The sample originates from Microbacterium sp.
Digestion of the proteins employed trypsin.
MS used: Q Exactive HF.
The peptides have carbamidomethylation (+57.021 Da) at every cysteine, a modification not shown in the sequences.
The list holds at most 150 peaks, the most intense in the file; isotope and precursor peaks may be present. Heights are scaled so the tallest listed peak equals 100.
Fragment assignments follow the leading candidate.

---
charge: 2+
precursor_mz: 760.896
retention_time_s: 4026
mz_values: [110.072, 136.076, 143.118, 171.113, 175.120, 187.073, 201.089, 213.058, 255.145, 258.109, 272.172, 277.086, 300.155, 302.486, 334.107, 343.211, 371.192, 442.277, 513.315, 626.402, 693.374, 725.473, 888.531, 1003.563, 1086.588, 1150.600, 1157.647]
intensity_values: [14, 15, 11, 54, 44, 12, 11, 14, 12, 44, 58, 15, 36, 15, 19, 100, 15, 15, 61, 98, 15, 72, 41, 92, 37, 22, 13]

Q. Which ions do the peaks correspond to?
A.
136.076  immonium Y
143.118  a2+
171.113  b2+
175.120  y1+
187.073  int. GE
201.089  int. EA
255.145  y2-NH3+
258.109  int. GEA
272.172  y2+
300.155  b3+
334.107  int. AM[+15.9949]D
343.211  y3+
371.192  b4+
442.277  y4+
513.315  y5+
626.402  y6+
725.473  y7+
888.531  y8+
1003.563  y9+
1150.600  y10+

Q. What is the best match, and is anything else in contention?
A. IGEAM[+15.9949]DYVLAVAPR
Conf.: almost certain, 99%

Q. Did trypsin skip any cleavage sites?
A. There are none.